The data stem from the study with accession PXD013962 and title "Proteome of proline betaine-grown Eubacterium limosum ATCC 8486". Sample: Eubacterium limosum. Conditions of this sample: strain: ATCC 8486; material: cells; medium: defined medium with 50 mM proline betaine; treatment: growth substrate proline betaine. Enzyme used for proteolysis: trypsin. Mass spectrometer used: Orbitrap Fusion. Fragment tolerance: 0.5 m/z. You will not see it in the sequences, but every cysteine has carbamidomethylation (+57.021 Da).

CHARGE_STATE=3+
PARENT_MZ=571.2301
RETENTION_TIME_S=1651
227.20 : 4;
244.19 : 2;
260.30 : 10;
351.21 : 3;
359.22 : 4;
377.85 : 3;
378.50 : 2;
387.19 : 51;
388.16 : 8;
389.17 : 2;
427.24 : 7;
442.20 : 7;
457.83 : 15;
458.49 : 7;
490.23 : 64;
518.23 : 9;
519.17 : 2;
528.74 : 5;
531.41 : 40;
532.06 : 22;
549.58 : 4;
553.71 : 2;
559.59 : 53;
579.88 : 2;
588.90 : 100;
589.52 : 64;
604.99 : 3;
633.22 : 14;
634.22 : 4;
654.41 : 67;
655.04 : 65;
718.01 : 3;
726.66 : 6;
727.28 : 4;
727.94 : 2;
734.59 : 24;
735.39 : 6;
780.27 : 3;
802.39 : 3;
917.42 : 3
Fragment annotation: 260.30 = y2, 377.85 = y6++, 457.83 = y7++, 531.41 = y8++, 588.90 = y9++, 654.41 = y10++, 734.59 = y11++, 490.23 = y11+++, 726.66 = b11++, 227.20 = b2-H2O, 518.23 = b4-H2O, 633.22 = b5-H2O, 780.27 = b6-H2O, 387.19 = b3-H2O or y9-H2O+++, 519.17 = b4-H2O M+1, 634.22 = b5-H2O M+1
Candidates, best first:
1. EDCMDFCIEHDIK, very strong, 99%
PTMs: only the fixed ones; Formula: C70H106N18O26S3; Theoretical neutral mass: 1710.6688 Da; Precursor error: -0.2 ppm; Bond coverage: 7 of 12; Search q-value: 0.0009; Protein match: Argininosuccinate synthase (argG, A0A1H0N1J3); Location: 154-166; Residues the ladder does not order: E1-D2, I8-D11, I12-K13